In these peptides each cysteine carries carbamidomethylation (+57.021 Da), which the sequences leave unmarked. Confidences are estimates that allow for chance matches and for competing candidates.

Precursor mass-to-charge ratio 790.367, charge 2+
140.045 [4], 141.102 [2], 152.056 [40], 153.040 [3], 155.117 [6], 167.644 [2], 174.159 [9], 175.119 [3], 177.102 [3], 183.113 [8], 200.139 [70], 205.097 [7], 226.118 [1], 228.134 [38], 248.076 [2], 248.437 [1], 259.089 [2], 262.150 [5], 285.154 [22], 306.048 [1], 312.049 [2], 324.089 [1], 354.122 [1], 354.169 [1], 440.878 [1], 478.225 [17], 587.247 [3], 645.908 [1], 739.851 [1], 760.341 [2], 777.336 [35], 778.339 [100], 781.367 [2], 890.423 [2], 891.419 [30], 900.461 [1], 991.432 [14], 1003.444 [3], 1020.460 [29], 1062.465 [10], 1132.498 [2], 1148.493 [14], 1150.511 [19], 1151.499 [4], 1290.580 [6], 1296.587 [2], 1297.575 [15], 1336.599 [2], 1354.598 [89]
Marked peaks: [(175.119, "y1"), (200.139, "a2"), (228.134, "b2"), (262.150, "y2"), (285.154, "b3"), (478.225, "y4"), (777.336, "y7"), (781.367, "precursor-H2O^2"), (890.423, "y8"), (900.461, "b8"), (1148.493, "y10")]
Match: NIGFEELPSDSESR (confidence 99%)
Chemical formula: C66H102N18O27 | Theoretical neutral mass: 1578.7162 Da | Matched intensity: 33% | From protein: Nuclear anchorage protein 1 (anc-1, Q9N4M4) | Protein positions: 8441-8454 | Species: Caenorhabditis elegans | Residues whose order the peaks leave open: N1-I2, S9-D10, S11-E12

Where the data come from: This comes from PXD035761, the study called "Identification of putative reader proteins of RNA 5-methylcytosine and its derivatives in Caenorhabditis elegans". The specimen is from Caenorhabditis elegans. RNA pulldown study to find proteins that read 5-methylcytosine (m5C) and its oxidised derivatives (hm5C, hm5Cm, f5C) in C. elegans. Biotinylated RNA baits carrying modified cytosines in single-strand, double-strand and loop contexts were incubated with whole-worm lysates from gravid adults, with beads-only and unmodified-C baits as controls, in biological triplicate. The sample: material: whole worm lysate, RNA bait pulldown; time: gravid adult; medium: NGM plates with E. coli HB101. The digesting enzyme was trypsin. Mass spectrometer used: Q Exactive. Note that fragments of known charge are reported as if singly charged.